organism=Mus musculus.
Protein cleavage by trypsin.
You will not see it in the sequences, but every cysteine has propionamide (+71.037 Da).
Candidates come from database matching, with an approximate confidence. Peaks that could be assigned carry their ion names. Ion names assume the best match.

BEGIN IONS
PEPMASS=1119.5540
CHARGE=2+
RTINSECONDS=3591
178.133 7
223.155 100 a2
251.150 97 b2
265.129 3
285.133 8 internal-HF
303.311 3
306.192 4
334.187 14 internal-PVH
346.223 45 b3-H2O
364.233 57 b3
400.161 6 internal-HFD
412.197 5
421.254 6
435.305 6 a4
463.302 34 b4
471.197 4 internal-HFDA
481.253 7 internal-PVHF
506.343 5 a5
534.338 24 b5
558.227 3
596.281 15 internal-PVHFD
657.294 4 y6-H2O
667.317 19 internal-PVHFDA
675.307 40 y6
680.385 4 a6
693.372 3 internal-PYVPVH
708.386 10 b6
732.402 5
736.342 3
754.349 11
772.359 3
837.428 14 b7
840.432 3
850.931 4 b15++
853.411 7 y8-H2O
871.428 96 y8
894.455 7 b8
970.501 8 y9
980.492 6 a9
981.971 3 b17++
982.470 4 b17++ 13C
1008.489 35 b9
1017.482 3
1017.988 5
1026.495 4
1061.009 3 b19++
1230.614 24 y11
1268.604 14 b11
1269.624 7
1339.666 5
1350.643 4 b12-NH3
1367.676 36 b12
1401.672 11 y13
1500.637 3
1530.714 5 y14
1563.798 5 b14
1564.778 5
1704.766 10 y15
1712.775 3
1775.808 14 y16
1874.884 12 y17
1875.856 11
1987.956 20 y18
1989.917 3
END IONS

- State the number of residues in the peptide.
  20 residues.

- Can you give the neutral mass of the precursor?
  Multiplying (m/z − 1.00728) by 2 gives a neutral mass of 2237.093 Da.

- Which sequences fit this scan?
  HIIVACEGNPYVPVHFDASV (confidence 0.99)

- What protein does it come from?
  Ribonuclease pancreatic (RNASE1, P61823, Bos taurus), residues 131 to 150.

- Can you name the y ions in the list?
  y6, y8, y9, y11, y13, y14, y15, y16, y17 and y18.

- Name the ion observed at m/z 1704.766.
  The peak at m/z 1704.766 is y15: the last 15 residues (CEGNPYVPVHFDASV), charge 1+.